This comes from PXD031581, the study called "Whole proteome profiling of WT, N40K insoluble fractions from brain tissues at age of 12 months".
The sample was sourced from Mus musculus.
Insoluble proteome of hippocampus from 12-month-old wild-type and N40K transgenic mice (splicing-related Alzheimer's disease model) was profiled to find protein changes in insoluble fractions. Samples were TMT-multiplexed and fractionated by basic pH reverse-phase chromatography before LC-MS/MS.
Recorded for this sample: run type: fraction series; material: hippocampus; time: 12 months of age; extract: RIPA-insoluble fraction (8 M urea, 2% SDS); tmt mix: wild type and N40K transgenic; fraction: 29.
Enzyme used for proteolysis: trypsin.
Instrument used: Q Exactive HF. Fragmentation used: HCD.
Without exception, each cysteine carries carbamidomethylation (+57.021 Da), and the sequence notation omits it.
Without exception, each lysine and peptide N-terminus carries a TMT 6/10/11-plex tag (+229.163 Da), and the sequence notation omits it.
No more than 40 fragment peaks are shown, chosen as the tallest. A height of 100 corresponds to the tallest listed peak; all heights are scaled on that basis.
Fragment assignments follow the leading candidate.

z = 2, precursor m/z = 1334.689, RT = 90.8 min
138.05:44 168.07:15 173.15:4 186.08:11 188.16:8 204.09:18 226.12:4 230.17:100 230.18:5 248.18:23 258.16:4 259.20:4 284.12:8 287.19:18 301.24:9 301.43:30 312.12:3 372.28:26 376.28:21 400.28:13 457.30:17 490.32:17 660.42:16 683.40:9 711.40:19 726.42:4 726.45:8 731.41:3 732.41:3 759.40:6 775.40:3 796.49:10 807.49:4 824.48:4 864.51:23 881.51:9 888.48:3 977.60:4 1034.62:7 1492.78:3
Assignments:
  376.28 y1 +K
  490.32 y2 +N
  660.42 y4 +GI
  807.49 y5 +F
  864.51 y6 +G
  977.60 y7 +I
  1034.62 y8 +G
  287.19 b1 +G
  400.28 b2 +I
  457.30 b3 +G
  775.40 b6 +M[+15.9949]GN
  888.48 b7 +L
  711.40 b6-64
  824.48 b7-64
  881.51 b8-64
  259.20 a1
  372.28 a2
  226.12 int. GPA
  230.17 cleaved tag
Candidate peptides:
1. GIGM[+15.9949]GNLGPAGM[+15.9949]GMEGIGFGINK	50%
2. GIGM[+15.9949]GNLGPAGMGM[+15.9949]EGIGFGINK	35%
3. GIGMGNLGPAGM[+15.9949]GM[+15.9949]EGIGFGINK	10%
The doubt is over which residue is modified.
Protein: Heterogeneous nuclear ribonucleoprotein M (Hnrnpm, Q9D0E1) | Location: 322-344